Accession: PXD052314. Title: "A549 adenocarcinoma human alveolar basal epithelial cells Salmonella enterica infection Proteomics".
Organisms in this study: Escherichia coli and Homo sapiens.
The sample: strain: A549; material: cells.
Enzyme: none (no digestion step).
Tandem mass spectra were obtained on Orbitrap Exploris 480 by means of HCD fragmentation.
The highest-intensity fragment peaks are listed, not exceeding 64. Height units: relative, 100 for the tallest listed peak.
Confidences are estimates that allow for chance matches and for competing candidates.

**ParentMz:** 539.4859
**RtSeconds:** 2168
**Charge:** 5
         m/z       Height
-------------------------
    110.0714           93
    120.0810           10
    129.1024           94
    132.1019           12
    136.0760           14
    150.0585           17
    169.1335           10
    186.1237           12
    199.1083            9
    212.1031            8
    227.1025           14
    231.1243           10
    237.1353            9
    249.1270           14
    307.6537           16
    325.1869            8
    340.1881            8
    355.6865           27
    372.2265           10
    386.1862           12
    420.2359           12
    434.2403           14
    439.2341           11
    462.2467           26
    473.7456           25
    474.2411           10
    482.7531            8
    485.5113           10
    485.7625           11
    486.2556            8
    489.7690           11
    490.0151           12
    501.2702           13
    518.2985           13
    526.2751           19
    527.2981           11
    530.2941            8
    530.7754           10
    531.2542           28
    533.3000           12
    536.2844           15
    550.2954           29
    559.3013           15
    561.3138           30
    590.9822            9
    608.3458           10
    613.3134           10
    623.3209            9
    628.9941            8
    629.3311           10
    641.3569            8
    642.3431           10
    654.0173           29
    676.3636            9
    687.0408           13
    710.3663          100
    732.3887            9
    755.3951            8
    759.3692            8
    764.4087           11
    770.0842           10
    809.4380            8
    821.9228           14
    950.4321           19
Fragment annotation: {"y1 +M": 150.0585, "y2 +V": 249.1270, "y3 +H": 386.1862, "y5 +NL": 613.3134, "y6 +P": 710.3663, "y6(2+)": 355.6865, "y7 +V": 809.4380, "y8(2+) +N": 462.2467, "y14(3+)": 526.2751, "b2(2+) +KK": 129.1024, "b3 +D": 372.2265, "b6 +VHM[Oxidation]": 755.3951, "b9(2+) +PKH": 559.3013, "b13(2+)": 764.4087, "b14(2+) +D": 821.9228, "b15(3+) +K": 590.9822, "b16(3+) +N": 628.9941, "b19(3+) +VPN": 732.3887, "b20(3+) +L": 770.0842, "b9-18(2+)": 550.2954, "internal PE-28": 199.1083, "internal PN": 212.1031, "internal PE": 227.1025, "internal VH": 237.1353, "internal PNL": 325.1869, "internal PEL": 340.1881, "internal PNLHV": 561.3138, "Imm-H": 110.0714, "b16(3+) M+1": 629.3311}
Peptide matches: {"KKDVHM[Oxidation]PKHPELADKNVPNLHVM": "99%"}
Mods: oxidation on M6
Molecular formula: C118H193N35O33S2
Error: -0.4 ppm
Explained intensity: 59%
Backbone bonds with an ion: 14 of 22
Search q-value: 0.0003
Measured neutral mass: 2692.393 Da